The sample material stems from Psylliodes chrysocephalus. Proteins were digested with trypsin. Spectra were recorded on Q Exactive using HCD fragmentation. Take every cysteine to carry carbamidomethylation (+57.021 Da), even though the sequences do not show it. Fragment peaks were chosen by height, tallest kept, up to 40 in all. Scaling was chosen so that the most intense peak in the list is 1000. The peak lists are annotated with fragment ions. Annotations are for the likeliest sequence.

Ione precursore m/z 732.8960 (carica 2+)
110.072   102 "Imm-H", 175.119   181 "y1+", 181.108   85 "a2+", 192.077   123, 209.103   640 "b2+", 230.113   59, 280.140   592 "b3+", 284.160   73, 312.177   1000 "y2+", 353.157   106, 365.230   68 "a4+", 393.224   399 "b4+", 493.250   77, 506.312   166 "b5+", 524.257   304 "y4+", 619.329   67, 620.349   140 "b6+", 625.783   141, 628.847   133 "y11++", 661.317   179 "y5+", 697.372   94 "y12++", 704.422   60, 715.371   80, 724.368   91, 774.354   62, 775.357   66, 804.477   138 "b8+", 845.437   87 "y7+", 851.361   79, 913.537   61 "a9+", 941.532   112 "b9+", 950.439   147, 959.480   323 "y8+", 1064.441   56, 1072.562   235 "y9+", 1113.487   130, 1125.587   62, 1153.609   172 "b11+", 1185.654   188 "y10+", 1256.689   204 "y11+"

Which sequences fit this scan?
AHALINIAHPDHR
Match probability: 99%
Further peaks fit a co-eluting peptide: TNHYVEGGDFGNR, 2+, precursor 733.33. Ions: 353.157: b3+, 493.250: y4+, 851.361: y8+, 950.439: y9+